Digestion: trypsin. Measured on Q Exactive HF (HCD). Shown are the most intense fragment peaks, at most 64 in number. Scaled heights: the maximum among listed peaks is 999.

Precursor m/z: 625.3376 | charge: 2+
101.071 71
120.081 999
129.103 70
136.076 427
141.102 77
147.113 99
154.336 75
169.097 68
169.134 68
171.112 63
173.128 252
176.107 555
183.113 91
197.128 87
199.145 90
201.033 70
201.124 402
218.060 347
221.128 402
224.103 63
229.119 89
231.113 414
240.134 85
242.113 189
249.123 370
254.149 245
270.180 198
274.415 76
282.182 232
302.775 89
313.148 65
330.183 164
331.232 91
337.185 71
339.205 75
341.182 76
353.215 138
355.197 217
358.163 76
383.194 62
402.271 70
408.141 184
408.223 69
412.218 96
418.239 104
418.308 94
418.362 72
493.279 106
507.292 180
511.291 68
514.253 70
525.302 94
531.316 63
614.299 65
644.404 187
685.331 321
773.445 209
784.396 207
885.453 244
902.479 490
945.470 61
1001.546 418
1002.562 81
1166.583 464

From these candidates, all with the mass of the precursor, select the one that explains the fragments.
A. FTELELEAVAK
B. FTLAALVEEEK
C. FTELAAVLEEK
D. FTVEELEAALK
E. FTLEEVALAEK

Best fit: D
Matched ions (b and y): 3 for A, 3 for B, 3 for C, 9 for D and 4 for E.

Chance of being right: 0.99
Fragment ions:
ion	m/z
imm(F)	120.08
y8	902.48
y9	1001.55
b2-H2O	231.11
a2	221.13
b2	249.12
y8-NH3	885.45
y7	773.45
y6	644.40
b3-H2O	330.18
y1	147.11
y3	331.23
int(VEE)	358.16
y4	402.27
y1-H2O	129.10
y5	531.32